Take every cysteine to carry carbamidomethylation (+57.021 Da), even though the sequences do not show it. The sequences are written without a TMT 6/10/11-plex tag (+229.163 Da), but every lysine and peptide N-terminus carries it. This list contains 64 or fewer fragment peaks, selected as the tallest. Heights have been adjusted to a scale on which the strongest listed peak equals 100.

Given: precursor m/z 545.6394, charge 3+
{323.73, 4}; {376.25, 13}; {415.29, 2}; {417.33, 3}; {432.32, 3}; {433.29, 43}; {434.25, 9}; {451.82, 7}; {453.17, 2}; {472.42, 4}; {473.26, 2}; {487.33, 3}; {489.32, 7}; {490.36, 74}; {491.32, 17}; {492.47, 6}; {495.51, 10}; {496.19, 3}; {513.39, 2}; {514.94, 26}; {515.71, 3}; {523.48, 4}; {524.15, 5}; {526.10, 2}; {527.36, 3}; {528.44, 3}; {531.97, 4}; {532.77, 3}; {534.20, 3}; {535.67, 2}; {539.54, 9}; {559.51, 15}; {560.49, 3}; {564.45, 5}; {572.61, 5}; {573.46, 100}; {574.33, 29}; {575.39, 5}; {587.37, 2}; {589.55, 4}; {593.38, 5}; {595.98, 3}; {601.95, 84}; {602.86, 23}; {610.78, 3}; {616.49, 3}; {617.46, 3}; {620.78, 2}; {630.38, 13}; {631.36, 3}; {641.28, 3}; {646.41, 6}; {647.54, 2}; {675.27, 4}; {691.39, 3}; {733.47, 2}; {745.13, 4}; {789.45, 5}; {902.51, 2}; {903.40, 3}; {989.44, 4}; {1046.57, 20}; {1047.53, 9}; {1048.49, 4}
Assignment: IM[Oxidation]YHINQNK [45%]; alternatively EVEMAIIEDK [25%]
Different peptides fit this precursor.
Fragment ions for the leading candidate:
| m/z | ion |
|---|---|
| 376.25 | y1 |
| 490.36 | y2 or b2 |
| 573.46 | y7^2 or b7^2 |
| 630.38 | b8^2 |
| 903.40 | b5 |

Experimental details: Derived from Homo sapiens. Digestion protease: trypsin. The spectra come from Orbitrap Fusion, and fragmentation was by CID. Fragment tolerance: 0.5 m/z.